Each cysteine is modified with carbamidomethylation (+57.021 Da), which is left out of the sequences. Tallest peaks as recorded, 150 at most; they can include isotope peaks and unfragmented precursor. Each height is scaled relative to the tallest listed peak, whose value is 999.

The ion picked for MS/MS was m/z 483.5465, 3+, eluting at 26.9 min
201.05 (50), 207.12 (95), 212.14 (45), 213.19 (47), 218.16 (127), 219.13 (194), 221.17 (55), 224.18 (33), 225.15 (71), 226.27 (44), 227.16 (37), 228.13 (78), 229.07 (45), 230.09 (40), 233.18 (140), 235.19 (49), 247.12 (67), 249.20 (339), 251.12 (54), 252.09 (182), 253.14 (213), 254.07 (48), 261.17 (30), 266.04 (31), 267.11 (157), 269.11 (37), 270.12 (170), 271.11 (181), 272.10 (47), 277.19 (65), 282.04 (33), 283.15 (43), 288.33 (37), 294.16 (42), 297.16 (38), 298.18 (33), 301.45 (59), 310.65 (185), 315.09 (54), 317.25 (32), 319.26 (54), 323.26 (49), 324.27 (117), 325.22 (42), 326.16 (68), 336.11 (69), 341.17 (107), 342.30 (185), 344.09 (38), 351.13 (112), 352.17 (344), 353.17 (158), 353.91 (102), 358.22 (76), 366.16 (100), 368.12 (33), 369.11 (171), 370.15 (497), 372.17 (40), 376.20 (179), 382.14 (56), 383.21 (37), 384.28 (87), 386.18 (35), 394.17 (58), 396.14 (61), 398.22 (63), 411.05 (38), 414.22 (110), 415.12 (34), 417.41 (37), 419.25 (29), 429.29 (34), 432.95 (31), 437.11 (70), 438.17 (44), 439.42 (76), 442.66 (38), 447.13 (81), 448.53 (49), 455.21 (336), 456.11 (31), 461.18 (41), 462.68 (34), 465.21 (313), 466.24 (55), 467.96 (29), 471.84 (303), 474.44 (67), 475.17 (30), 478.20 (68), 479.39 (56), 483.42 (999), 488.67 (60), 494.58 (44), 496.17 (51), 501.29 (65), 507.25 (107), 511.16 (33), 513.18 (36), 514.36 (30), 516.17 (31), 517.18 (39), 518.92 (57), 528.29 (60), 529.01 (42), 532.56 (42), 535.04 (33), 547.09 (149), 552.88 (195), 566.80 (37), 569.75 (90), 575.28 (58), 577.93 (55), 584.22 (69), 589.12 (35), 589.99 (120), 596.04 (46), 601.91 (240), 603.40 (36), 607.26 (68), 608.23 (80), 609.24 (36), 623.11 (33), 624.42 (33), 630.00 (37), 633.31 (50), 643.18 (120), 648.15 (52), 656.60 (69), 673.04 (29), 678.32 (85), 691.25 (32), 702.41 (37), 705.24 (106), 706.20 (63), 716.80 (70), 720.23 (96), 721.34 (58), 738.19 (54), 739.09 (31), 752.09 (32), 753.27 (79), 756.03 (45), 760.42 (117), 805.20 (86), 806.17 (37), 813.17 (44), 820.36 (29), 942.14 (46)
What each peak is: 471.84 = y8(2+); 601.91 = y10(2+); 219.13 = a2; 507.25 = b4; 366.16 = a3; 805.20 = y7; 447.13 = y3; 247.12 = b2; 528.29 = y9(2+); 394.17 = b3; 575.28 = y5; 806.17 = y7 13C
Putative IDs:
1. DMFIHDDGAHYK (confidence 98%)
Calculated monoisotopic mass: 1447.6190 Da
Matched intensity: 11%
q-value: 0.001
Protein: Two-component system WalR/WalK regulatory protein YycH (yycH, Q794W0)
Measured neutral mass: 1447.618 Da

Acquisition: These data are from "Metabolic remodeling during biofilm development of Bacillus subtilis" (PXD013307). Sample species: Bacillus subtilis subsp. subtilis NCIB 3610 = ATCC 6051 = DSM 10. Experimental condition: strain: NCIB 3610; material: pellicle biofilm cells; time: 28 h. The peptides come from proteins digested with trypsin. Precursor fragmentation: HCD. The fragment scans are low resolution (about ±0.5 m/z).